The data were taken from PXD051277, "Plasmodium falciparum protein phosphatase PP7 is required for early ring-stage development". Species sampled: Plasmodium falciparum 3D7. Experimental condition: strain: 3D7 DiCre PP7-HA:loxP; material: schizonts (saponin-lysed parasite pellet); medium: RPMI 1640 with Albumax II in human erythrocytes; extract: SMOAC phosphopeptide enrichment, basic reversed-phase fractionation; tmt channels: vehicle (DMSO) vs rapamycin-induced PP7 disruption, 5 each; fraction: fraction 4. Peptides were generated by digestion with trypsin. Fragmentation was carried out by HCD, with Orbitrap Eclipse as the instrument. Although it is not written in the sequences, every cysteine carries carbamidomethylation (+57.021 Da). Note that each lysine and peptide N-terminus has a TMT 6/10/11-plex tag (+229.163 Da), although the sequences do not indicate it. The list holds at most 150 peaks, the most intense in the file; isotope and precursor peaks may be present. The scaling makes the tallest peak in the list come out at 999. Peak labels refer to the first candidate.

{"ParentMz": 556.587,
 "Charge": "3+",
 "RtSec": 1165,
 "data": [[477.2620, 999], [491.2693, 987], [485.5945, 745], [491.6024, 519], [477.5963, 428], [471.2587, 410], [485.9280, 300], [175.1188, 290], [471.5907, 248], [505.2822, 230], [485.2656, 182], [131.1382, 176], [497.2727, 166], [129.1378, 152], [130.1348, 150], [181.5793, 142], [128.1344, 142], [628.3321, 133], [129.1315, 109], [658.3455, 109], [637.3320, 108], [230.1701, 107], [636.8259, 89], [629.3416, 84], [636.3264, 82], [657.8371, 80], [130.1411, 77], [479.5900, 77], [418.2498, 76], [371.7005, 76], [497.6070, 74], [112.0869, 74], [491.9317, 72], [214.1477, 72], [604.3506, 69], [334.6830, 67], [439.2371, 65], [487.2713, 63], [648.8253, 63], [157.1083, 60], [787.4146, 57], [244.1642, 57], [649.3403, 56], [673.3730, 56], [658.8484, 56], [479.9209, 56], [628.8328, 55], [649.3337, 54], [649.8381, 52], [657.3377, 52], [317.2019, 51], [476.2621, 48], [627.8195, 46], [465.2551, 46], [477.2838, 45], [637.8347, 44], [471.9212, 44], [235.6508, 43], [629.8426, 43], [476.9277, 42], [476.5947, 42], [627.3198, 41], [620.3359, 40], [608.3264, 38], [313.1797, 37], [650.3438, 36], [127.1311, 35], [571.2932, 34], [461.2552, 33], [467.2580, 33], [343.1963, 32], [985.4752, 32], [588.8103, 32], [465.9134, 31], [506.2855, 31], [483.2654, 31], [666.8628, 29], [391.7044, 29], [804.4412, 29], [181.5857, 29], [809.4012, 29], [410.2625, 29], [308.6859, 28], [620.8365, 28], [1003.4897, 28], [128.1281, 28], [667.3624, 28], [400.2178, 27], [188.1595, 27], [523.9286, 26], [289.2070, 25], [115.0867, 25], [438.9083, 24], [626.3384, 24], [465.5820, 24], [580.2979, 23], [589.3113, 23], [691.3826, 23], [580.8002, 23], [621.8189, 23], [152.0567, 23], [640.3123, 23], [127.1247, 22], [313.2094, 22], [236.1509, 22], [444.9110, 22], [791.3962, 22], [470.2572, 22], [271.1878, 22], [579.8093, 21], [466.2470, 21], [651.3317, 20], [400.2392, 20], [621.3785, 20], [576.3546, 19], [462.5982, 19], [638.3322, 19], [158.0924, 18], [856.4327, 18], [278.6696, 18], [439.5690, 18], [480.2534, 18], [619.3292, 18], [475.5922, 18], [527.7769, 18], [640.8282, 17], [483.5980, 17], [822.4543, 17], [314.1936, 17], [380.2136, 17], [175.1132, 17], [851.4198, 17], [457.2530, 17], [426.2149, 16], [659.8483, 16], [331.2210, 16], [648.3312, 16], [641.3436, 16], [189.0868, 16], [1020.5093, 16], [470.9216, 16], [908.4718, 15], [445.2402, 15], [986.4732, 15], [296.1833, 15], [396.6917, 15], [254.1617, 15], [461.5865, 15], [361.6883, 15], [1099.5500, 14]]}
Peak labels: 112.09 imm R-NH3, 127.12 reporter, 127.13 reporter, 128.13 reporter, 128.13 reporter, 129.13 reporter, 129.14 reporter, 130.13 reporter, 130.14 reporter, 131.14 reporter, 157.11 y1-H2O, 158.09 y1-NH3, 175.12 y1, 230.17 tag ion, 235.65 y3-NH3²⁺, 236.15 y3-NH3²⁺ 13C, 244.16 y3²⁺, 289.21 a1, 308.69 y4²⁺, 313.21 y2-H2O, 314.19 y2-NH3, 317.20 b1, 331.22 y2, 343.20 y5-H3PO4²⁺, 400.22 y6-H3PO4²⁺, 400.24 b2-H2O, 418.25 b2, 477.28 a3, 487.27 b3-H2O, 505.28 b3, 506.29 b3 13C, 523.93 precursor-H3PO4³⁺, 576.35 a4, 604.35 b4, 673.37 b5-H3PO4, 787.41 b6-H3PO4
Candidate: STSVS[+79.9663]NS[+79.9663]ERRR (high, 99%)
PTMs: phosphorylation on S5 and phosphorylation on S7
Formula: C56[13C]4H109N22[15N]O28P2
Calculated mass: 1666.7392 Da
Matched intensity: 22%
Bond coverage: 8 of 10
Observed mass: 1666.739 Da
Order taken from the database: S5-S7